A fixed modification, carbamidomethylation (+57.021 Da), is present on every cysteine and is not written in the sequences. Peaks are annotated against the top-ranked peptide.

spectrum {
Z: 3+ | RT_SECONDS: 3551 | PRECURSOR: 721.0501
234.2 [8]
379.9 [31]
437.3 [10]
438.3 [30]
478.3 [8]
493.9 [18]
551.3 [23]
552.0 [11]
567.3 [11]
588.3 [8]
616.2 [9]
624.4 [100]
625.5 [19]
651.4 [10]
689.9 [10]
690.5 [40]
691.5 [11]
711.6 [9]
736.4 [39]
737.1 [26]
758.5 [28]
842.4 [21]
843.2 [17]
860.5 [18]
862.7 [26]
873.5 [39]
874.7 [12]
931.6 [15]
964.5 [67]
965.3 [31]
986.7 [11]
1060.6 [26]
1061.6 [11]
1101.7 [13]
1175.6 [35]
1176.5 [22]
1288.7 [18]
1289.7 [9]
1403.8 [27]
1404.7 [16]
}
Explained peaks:
m/z 234.2: b2
m/z 379.9: y7²⁺
m/z 437.3: y8²⁺
m/z 438.3: y4
m/z 478.3: b4
m/z 493.9: y9²⁺
m/z 551.3: y10²⁺
m/z 567.3: y5
m/z 588.3: b11²⁺
m/z 616.2: y11²⁺
m/z 624.4: y6
m/z 625.5: y6+i
m/z 651.4: y12²⁺
m/z 690.5: b6
m/z 691.5: b6+i
m/z 736.4: y14²⁺
m/z 758.5: y7
m/z 842.4: y16²⁺
m/z 860.5: b8
m/z 862.7: b16²⁺
m/z 873.5: y8
m/z 874.7: y8+i
m/z 931.6: b9
m/z 964.5: y18²⁺
m/z 986.7: y9
m/z 1060.6: b10
m/z 1061.6: b10+i
m/z 1101.7: y10
m/z 1175.6: b11
m/z 1176.5: b11+i
m/z 1288.7: b12
m/z 1289.7: b12+i
m/z 1403.8: b13
m/z 1404.7: b13+i
Ranked matches:
#1 AR(+6)PFPDGLAEDIDK(+6)GEVSAR(+6), probability 0.99
PTMs: a heavy SILAC label on R2, a heavy SILAC label on K14 and a heavy SILAC label on R20; Chemical formula: C74[13C]18H147N27O32; Precursor mass error: -1.1 ppm; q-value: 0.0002; Protein match: Elongation factor 2 (Eef2, P58252); Position in protein: 606-625; Organism: Mus musculus; Neutral mass: 2160.128 Da; Order not fixed by the main ion series: A1-R2, P3-F4, P5-D6, G7-L8, V17-R20

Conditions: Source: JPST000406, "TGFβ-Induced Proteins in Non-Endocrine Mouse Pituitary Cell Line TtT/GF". The specimen is from Mus musculus. Recorded for this sample: strain: TtT/GF; material: cultured cells; silac mix: vehicle (light) and TGFβ (heavy); fraction: fraction 4. Enzymatic digestion was performed using trypsin. Tandem mass spectra were obtained on LTQ Orbitrap. Fragment tolerance: 0.5 m/z.